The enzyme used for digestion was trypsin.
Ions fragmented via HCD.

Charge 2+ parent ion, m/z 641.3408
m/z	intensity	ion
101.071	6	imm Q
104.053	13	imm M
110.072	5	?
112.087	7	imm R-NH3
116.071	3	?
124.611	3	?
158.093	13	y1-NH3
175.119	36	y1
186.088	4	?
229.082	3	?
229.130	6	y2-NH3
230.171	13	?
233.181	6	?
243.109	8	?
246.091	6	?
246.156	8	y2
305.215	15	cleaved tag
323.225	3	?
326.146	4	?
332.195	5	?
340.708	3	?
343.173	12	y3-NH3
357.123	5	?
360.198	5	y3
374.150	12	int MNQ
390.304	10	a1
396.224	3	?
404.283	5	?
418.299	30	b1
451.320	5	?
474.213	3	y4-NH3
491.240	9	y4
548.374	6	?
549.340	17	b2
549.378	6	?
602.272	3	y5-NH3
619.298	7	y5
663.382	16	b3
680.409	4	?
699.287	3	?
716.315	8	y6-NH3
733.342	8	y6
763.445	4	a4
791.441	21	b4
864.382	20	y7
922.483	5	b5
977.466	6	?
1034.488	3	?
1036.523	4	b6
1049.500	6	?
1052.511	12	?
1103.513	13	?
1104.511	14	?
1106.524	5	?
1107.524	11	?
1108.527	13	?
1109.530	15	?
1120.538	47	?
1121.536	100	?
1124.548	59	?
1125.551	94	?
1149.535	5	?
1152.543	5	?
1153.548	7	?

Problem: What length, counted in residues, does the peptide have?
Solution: 8 residues long.

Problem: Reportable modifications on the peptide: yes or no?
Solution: Yes. Reportable: a TMTpro tag on the N-terminus.

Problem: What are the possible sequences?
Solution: (tmtpro)-LMNQMNAR
Estimated confidence: 99%
Also possible: none in contention

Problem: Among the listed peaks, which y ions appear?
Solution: y1, y2, y3, y4, y5, y6 and y7.

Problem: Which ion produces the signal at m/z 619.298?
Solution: The m/z 619.298 peak is y5, meaning the last 5 residues (QMNAR), charge 1+.

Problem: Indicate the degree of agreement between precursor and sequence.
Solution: Theory gives m/z 641.3400; the error is then +1.3 ppm.

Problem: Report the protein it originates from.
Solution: Hydroxysteroid dehydrogenase-like protein 2 (HSDL2, Q6YN16, Homo sapiens), residues 410 to 417.